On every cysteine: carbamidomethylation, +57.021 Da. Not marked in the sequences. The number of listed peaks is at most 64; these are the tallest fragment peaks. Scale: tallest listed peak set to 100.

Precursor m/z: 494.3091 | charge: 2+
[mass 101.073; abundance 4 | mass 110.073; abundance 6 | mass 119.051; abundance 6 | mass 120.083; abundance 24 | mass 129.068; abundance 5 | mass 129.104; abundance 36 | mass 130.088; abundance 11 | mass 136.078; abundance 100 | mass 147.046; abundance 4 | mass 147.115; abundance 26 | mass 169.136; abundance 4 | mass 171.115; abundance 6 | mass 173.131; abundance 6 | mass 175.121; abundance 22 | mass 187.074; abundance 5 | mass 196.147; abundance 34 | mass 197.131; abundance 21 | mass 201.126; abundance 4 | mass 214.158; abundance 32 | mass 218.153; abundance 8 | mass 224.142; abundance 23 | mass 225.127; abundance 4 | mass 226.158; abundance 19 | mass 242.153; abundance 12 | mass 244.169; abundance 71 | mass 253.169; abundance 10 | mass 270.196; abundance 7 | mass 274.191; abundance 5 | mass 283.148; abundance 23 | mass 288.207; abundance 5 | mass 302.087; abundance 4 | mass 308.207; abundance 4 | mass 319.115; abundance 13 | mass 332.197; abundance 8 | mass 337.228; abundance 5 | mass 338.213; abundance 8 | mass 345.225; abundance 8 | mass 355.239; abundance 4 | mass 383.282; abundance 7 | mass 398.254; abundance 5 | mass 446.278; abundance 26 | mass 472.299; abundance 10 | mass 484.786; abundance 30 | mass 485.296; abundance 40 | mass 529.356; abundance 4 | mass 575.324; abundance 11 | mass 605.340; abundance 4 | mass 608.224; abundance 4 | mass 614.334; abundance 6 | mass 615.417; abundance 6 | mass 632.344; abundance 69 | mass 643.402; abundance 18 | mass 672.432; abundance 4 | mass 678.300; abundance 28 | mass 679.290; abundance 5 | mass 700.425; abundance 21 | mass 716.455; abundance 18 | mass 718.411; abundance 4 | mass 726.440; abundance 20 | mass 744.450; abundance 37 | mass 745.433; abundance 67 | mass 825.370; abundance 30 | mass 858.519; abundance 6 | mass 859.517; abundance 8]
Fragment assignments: y1 +K 147.12, y2 +P 244.17, y5 +PYT 605.34, b2 +IR 270.20, b3 +I 383.28, b5 +PY 643.40, b6 +T 744.45, y1-H2O 129.10, y1-NH3 130.09, y2-H2O 226.16, b2-NH3 253.17, b6-H2O 726.44, a6 716.46, immonium Y 136.08
Interpretation: IRIPYTPK (firm)
Modified residues: none | Formula: C47H78N12O11 | Intensity explained: 35% | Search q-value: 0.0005
Likely interfering peptide: QLLGETAVR/2 at m/z 493.79, with y1 175.12, b2 242.15, y2 274.19, b3 355.24, y4 446.28, y5 575.32, y6 632.34, y7 745.43, y8 858.52

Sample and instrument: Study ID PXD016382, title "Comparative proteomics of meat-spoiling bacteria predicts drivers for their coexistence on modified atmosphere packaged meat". Conditions of this sample: material: bacterial cells; medium: meat simulation medium; time: exponential growth phase. The sample was digested using trypsin. Fragment spectra were generated by HCD and measured on Q Exactive HF-X.